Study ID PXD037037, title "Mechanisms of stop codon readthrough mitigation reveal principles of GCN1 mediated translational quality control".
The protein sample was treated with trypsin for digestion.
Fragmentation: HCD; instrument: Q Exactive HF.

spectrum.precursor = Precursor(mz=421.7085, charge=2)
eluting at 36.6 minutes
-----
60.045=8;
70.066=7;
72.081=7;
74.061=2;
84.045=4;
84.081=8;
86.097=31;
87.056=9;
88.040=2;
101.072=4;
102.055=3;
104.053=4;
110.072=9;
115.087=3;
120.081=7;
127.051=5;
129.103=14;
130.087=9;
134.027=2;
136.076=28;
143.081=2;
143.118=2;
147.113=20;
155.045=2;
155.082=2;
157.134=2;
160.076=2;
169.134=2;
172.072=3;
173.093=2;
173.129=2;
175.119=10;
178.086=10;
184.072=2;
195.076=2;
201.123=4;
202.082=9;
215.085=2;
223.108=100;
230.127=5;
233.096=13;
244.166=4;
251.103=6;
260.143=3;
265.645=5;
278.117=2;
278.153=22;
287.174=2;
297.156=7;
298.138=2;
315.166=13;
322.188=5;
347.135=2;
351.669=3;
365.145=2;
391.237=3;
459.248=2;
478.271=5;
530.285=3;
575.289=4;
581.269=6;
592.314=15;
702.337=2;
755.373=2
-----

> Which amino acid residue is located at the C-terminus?
The residue is lysine (K).

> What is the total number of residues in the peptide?
7 residues in total.

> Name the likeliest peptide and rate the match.
SYNSIMK (99%)

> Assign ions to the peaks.
60.05 (a1); 84.08 (imm. K-NH3); 86.10 (imm. L/I); 87.06 (imm. N); 104.05 (imm. M); 129.10 (y1-H2O); 130.09 (y1-NH3); 136.08 (imm. Y); 147.11 (y1); 173.13 (int. SI-CO); 184.07 (int. NS-H2O); 201.12 (int. SI); 202.08 (int. NS); 223.11 (a2); 251.10 (b2); 260.14 (y2-H2O); 278.15 (y2); 297.16 (int. NSI-H2O); 315.17 (int. NSI); 347.14 (b3-H2O); 365.15 (b3); 391.24 (y3); 478.27 (y4); 575.29 (y5-NH3); 592.31 (y5); 755.37 (y6)

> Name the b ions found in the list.
b2 and b3.

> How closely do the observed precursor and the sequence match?
The error is +2.4 ppm relative to the theoretical m/z of 421.7075.